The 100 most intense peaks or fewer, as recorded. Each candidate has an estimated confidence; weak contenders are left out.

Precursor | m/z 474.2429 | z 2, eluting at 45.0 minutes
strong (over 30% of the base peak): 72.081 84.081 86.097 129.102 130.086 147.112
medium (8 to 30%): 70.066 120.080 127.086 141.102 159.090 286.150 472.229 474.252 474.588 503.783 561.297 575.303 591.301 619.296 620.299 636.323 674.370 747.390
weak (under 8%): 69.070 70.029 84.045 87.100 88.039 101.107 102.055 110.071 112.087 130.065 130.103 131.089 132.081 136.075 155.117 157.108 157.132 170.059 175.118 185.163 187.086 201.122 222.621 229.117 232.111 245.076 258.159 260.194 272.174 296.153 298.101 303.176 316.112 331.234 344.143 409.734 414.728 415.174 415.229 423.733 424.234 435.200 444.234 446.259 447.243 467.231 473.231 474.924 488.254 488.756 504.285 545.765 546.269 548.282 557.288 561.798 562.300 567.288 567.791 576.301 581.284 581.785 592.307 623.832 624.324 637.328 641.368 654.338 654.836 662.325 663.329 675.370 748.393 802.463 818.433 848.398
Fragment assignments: y1 +K 147.11; y4 +ANC 435.20; y5 +L 548.28; y6 +N 662.33; y7 +W 848.40; b2 +VW 286.15; y1-H2O 129.10; y1-NH3 130.09; y2-H2O 232.11; b5-NH3 567.29; a2 258.16; immonium V 72.08; immonium K-NH3 84.08; immonium L/I 86.10; immonium K 101.11; immonium W 159.09; immonium L/I 13C 87.10; y1-H2O 13C 130.10; y1-NH3 13C 131.09; y6 13C 663.33
Candidate peptides:
- VWNLANCK (confidence 0.99)
Modified residues: none | Formula: C42H66N12O11S | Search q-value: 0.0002
Further peaks fit a co-eluting peptide: REWFKVEDAIK (3+), giving y2 260.19; y3 331.23; y4 446.26; b3 472.23; y5 575.30; b4 619.30; y6 674.37; b5 747.39; y7 802.46

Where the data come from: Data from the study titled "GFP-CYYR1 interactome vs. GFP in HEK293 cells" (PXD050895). In terms of species, the sample is from Homo sapiens. Sample conditions: strain: HEK293; material: cell lysate; extract: GFP-Trap affinity pull-down. Peptides were generated by digestion with trypsin. The instrument was Q Exactive HF-X, and the fragmentation method was HCD.